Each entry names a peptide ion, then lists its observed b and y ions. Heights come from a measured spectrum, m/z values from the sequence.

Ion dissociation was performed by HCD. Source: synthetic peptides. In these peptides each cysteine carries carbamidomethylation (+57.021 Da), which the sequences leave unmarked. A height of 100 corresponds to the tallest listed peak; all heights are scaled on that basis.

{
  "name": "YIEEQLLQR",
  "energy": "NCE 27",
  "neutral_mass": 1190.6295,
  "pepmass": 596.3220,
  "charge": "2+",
  "peakList": [[175.119, 8, "y1"], [277.155, 34, "b2"], [303.178, 12, "y2"], [406.197, 7, "b3"], [416.262, 16, "y3"], [458.248, 1, "y7^2"], [514.790, 3, "y8^2"], [529.346, 14, "y4"], [535.240, 3, "b4"], [657.404, 17, "y5"], [663.298, 2, "b5"], [776.383, 2, "b6"], [786.447, 26, "y6"], [915.489, 100, "y7"], [1028.573, 6, "y8"]]
}

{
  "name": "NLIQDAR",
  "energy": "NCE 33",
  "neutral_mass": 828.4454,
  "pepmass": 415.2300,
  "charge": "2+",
  "peakList": [[175.119, 13, "y1"], [228.134, 26, "b2"], [246.156, 98, "y2"], [301.666, 2, "y5^2"], [341.218, 8, "b3"], [361.183, 13, "y3"], [489.242, 58, "y4"], [602.326, 100, "y5"], [715.410, 4, "y6"]]
}

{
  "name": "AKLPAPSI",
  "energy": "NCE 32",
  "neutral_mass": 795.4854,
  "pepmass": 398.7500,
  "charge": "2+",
  "peakList": [[132.102, 61, "y1"], [200.139, 35, "b2"], [219.134, 42, "y2"], [241.160, 7, "b5^2"], [289.687, 5, "b6^2"], [313.223, 29, "b3"], [316.187, 100, "y3"], [333.203, 4, "b7^2"], [387.224, 8, "y4"], [410.276, 35, "b4"], [481.313, 62, "b5"], [484.277, 9, "y5"], [597.361, 12, "y6"], [665.398, 13, "b7"]]
}

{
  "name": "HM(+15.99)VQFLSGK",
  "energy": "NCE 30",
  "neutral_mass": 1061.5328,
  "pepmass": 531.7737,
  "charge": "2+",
  "peakList": [[147.113, 52, "y1"], [204.134, 67, "y2"], [285.102, 56, "b2"], [291.166, 100, "y3"], [384.170, 10, "b3"], [404.250, 21, "y4"], [512.229, 30, "b4"], [551.319, 27, "y5"], [659.297, 44, "b5"], [679.377, 26, "y6"], [772.381, 27, "b6"], [778.446, 87, "y7"], [859.413, 9, "b7"], [916.435, 19, "b8"], [925.481, 48, "y8"]]
}

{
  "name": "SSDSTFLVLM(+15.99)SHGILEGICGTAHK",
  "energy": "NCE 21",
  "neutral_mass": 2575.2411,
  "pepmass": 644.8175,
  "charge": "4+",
  "peakList": [[175.071, 40, "b2"], [290.098, 13, "b3"], [337.158, 13, "y6^2"], [377.130, 13, "b4"], [543.274, 13, "y10^2"], [580.624, 13, "y16^3"], [613.647, 33, "y17^3"], [651.341, 53, "y18^3"], [673.309, 13, "y6"], [700.364, 60, "y19^3"], [734.047, 33, "y20^3"], [763.057, 33, "y21^3"], [801.400, 100, "y22^3"], [830.410, 13, "y23^3"], [870.432, 20, "y16^2"], [919.966, 20, "y17^2"], [976.508, 13, "y18^2"]]
}

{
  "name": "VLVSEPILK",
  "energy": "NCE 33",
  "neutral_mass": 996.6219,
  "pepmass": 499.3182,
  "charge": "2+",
  "peakList": [[147.113, 2, "y1"], [213.160, 47, "b2"], [260.197, 7, "y2"], [312.228, 2, "b3"], [393.242, 2, "y7^2"], [470.334, 36, "y4"], [599.376, 6, "y5"], [686.408, 57, "y6"], [785.477, 100, "y7"], [898.561, 15, "y8"]]
}

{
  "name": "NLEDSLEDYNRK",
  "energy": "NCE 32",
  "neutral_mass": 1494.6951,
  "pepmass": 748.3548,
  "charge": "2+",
  "peakList": [[147.113, 2, "y1"], [228.134, 83, "b2"], [303.214, 8, "y2"], [357.177, 38, "b3"], [417.257, 12, "y3"], [472.204, 12, "b4"], [512.757, 17, "y8^2"], [559.236, 7, "b5"], [570.270, 15, "y9^2"], [580.320, 46, "y4"], [634.791, 39, "y10^2"], [672.320, 2, "b6"], [691.333, 24, "y11^2"], [695.347, 49, "y5"], [824.390, 74, "y6"], [916.389, 2, "b8"], [937.474, 38, "y7"], [1024.506, 69, "y8"], [1139.533, 91, "y9"], [1268.575, 100, "y10"]]
}

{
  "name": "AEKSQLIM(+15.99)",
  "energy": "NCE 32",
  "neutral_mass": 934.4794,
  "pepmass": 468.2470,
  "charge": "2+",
  "peakList": [[166.053, 100, "y1"], [201.087, 6, "b2"], [272.640, 2, "b5^2"], [279.137, 19, "y2"], [329.182, 18, "b3"], [392.221, 2, "y3"], [416.214, 3, "b4"], [544.273, 12, "b5"], [657.357, 24, "b6"], [735.407, 11, "y6"], [770.441, 6, "b7"], [864.450, 2, "y7"]]
}

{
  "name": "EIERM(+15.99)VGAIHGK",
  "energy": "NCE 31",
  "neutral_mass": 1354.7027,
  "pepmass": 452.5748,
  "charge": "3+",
  "peakList": [[147.113, 7, "y1"], [171.100, 4, "y3^2"], [204.134, 27, "y2"], [227.642, 5, "y4^2"], [243.134, 3, "b2"], [263.161, 4, "y5^2"], [291.672, 13, "y6^2"], [341.193, 60, "y3"], [372.177, 2, "b3"], [454.277, 20, "y4"], [492.774, 20, "y9^2"], [525.314, 54, "y5"], [528.278, 2, "b4"], [557.295, 56, "y10^2"], [582.336, 100, "y6"], [605.306, 4, "b11^2"], [613.837, 9, "y11^2"], [675.313, 4, "b5"], [681.404, 10, "y7"], [828.440, 2, "y8"]]
}

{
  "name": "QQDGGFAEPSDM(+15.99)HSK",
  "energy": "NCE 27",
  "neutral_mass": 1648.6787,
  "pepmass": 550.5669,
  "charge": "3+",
  "peakList": [[147.113, 1, "y1"], [234.145, 4, "y2"], [257.124, 3, "b2"], [371.204, 3, "y3"], [409.179, 100, "y7^2"], [473.700, 3, "y8^2"], [486.194, 5, "b5"], [509.219, 10, "y9^2"], [518.239, 5, "y4"], [582.753, 6, "y10^2"], [611.264, 4, "y11^2"], [633.263, 22, "b6"], [639.775, 10, "y12^2"], [697.288, 16, "y13^2"], [704.300, 13, "b7"], [720.298, 11, "y6"], [817.351, 95, "y7"], [833.342, 5, "b8"], [946.393, 8, "y8"], [1017.427, 5, "b10"]]
}